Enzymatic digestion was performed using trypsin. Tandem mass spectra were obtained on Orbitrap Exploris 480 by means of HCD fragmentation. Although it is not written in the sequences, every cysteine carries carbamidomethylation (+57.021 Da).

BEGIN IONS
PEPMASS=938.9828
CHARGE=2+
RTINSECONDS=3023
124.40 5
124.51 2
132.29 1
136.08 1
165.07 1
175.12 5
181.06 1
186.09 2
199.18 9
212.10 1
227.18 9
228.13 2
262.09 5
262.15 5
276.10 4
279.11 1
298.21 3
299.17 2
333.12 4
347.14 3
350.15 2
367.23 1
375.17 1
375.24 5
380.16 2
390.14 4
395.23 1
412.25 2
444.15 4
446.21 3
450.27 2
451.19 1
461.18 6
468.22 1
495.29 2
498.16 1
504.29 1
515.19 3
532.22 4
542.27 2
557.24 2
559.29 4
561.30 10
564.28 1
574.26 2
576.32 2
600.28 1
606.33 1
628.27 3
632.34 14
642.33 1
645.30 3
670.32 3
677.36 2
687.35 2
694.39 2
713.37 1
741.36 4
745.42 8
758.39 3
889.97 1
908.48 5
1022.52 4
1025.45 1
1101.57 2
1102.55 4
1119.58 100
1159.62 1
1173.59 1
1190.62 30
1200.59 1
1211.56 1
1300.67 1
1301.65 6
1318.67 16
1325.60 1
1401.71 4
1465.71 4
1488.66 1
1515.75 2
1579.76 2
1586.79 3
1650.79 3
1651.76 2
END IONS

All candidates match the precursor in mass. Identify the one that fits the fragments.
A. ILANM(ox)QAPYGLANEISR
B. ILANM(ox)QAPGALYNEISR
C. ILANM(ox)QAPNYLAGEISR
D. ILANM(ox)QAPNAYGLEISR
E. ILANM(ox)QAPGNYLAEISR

The answer is ILANM(ox)QAPNYLAGEISR, option C. A count of matched b and y ions gives 16 for A, 16 for B, 20 for C, 17 for D and 16 for E.

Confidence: 99%
Peak annotations: y1 at 175.12, y2 at 262.15, y3 at 375.24, y5 at 561.30, y6 at 632.34, y7 at 745.42, y8 at 908.48, y9 at 1022.52, y10 at 1119.58, y11 at 1190.62, y12 at 1318.67, y13 at 1465.71, y14 at 1579.76, y15 at 1650.79, b2 at 227.18, b3 at 298.21, b4 at 412.25, b5 at 559.29, b6 at 687.35, b7 at 758.39, y10-H2O at 1101.57, y10-NH3 at 1102.55, y11-NH3 at 1173.59, y12-H2O at 1300.67, y12-NH3 at 1301.65, y13-CH4SO at 1401.71, y14-CH4SO at 1515.75, y15-CH4SO at 1586.79, b4-NH3 at 395.23, b5-CH4SO at 495.29, b5-NH3 at 542.27, b6-NH3 at 670.32, b7-CH4SO at 694.39, b7-NH3 at 741.36, a2 at 199.18, int. AN at 186.09, int. PN at 212.10, int. NM(ox) at 262.09, int. M(ox)Q at 276.10, int. LAN at 299.17, int. ANM(ox) at 333.12, int. M(ox)QA at 347.14, int. PNY at 375.17, int. NM(ox)Q at 390.14, int. LANM(ox) at 446.21, int. ANM(ox)Q at 461.18, imm Y at 136.08